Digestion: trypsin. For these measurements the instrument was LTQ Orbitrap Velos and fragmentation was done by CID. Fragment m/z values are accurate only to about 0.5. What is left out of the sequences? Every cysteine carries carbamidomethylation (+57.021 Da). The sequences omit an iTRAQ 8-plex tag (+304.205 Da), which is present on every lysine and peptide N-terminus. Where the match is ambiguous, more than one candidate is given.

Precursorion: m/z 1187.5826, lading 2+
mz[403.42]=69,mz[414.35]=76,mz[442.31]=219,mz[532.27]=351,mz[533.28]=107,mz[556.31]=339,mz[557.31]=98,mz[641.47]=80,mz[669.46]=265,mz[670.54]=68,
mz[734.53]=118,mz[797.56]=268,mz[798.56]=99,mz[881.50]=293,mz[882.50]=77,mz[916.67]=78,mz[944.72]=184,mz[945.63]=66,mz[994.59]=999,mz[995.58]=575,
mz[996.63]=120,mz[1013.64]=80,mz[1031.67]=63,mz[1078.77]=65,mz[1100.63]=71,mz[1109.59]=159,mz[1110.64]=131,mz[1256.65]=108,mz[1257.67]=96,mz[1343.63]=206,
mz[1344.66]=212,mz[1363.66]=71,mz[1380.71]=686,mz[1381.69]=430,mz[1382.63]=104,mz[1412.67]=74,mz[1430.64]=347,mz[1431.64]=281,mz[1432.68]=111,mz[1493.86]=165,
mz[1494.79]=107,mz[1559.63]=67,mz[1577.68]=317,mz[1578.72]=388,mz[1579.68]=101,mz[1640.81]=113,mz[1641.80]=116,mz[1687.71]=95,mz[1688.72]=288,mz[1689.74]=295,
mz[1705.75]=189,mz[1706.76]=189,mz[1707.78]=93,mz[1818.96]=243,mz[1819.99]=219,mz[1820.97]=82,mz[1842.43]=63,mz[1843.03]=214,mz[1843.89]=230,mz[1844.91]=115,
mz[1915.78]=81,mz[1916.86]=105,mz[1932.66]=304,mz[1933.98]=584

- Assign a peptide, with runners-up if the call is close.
  HNIQFSSFDIFSDEEVR [firm]

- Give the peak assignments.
  403.42 → y3
414.35 → a1
442.31 → b1
532.27 → y4
533.28 → y4 isotope
556.31 → b2
557.31 → b2 isotope
641.47 → a3
669.46 → b3
670.54 → b3 isotope
734.53 → y6
797.56 → b4
798.56 → b4 isotope
881.50 → y7
882.50 → y7 isotope
916.67 → a5
944.72 → b5
945.63 → b5 isotope
994.59 → y8
995.58 → y8 isotope
1013.64 → b6-H2O
1031.67 → b6
1100.63 → b7-H2O
1109.59 → y9
1110.64 → y9 isotope
1256.65 → y10
1257.67 → y10 isotope
1343.63 → y11
1344.66 → y11 isotope
1363.66 → b9-NH3
1380.71 → b9
1381.69 → b9 isotope
1412.67 → y12-H2O
1430.64 → y12
1431.64 → y12 isotope
1493.86 → b10
1494.79 → b10 isotope
1559.63 → y13-H2O
1577.68 → y13
1578.72 → y13 isotope
1640.81 → b11
1641.80 → b11 isotope
1687.71 → y14-H2O
1688.72 → y14-NH3
1689.74 → y14-NH3 isotope
1705.75 → y14
1706.76 → y14 isotope
1818.96 → y15
1819.99 → y15 isotope
1843.03 → b13
1843.89 → b13 isotope

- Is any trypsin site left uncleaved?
  The peptide contains none.

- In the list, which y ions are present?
  y3, y4, y6, y7, y8, y9, y10, y11, y12, y13, y14 and y15.